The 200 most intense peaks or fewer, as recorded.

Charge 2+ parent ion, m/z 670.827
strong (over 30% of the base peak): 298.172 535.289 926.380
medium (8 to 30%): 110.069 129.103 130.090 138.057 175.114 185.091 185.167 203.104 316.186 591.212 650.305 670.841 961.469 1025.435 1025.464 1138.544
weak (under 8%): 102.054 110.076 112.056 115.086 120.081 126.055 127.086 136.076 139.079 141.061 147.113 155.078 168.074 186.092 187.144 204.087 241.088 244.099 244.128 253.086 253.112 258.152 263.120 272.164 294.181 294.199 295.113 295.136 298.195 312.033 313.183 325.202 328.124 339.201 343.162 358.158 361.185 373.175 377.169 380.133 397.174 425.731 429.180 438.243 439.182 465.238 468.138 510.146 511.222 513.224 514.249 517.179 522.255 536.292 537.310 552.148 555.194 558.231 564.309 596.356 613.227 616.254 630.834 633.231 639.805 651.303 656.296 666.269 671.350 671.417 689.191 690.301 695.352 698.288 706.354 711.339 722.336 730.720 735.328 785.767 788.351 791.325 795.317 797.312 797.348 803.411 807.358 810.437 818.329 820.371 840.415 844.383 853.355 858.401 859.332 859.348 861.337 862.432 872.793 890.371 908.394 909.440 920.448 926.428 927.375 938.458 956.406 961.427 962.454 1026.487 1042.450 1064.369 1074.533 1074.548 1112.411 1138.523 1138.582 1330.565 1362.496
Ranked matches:
  TTLVEM(+15.99)DPGSFK (secure)
Mods: oxidation on M6
Chemical formula: C58H93N13O21S
Calculated mass: 1339.6330 Da
Explained intensity: 39%
Bonds covered: 9 of 11
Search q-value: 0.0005
Observed mass: 1339.639 Da
Order not shown by the fragments: G9-S10
Labelled peaks:
147.113  y1
294.181  y2
438.243  y4
535.289  y5
650.305  y6
797.348  y7
926.380  y8
1025.464  y9
513.224  y9++
1138.544  y10
203.104  b2
316.186  b3
129.103  y1-H2O
908.394  y8-H2O
1074.548  y10-CH4SO
185.091  b2-H2O
298.172  b3-H2O
788.351  b7-H2O
102.054  immonium E
120.081  immonium F
186.092  b2-H2O 13C
536.292  y5 13C
651.303  y6 13C
927.375  y8 13C

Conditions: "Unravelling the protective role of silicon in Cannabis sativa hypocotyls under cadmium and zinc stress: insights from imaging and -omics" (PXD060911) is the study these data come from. Biological source: Cannabis sativa. The sample: material: hypocotyl; treatment: cadmium + silicon. Protease used: trypsin. The instrument in this experiment was TripleTOF 6600; ions were fragmented by CID.